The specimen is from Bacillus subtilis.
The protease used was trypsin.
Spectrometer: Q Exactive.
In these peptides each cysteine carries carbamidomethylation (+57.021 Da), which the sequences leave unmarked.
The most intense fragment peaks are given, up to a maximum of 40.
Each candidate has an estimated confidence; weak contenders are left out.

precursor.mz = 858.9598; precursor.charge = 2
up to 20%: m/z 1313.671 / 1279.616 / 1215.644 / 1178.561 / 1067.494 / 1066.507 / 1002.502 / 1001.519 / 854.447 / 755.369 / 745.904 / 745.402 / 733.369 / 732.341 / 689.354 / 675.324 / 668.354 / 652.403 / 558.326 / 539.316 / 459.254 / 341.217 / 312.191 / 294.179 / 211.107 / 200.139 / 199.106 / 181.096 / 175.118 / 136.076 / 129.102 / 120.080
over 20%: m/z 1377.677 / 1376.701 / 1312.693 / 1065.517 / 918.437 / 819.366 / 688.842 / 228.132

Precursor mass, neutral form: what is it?
1715.905 Da, calculated as (m/z − 1.00728) × 2.

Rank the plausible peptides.
INIPTIFVSGGPM[Oxidation]AAGR - 99%

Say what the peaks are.
b_2 = 228.132; y_14 = 1376.701; y_9 = 819.366; y_11 = 1065.517; y_14-CH4SO = 1312.693; y_10 = 918.437; y_14++ = 688.842; y_8 = 732.341; int IPT-H2O = 294.179; int PT = 199.106; b_3 = 341.217; int IPT = 312.191; int PTIF = 459.254; y_10-CH4SO = 854.447; int PTIFV = 558.326; b_5 = 539.316; y_7 = 675.324; y_15++ iso1 = 745.904; y_13 = 1279.616; y_15++ = 745.402; y_1 = 175.118; int PT-H2O = 181.096; a_2 = 200.139; b_6 = 652.403; b_2-NH3 = 211.107; Imm-F = 120.080; y_13-CH4SO = 1215.644

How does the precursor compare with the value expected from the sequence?
We calculate m/z 858.9587, so the error is +1.3 ppm.

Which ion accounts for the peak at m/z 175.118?
The ion observed at m/z 175.118 is y_1. It represents the last residue (R), charge 1+.

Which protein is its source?
Dihydroxy-acid dehydratase (ilvD, P51785), residues 136 to 152.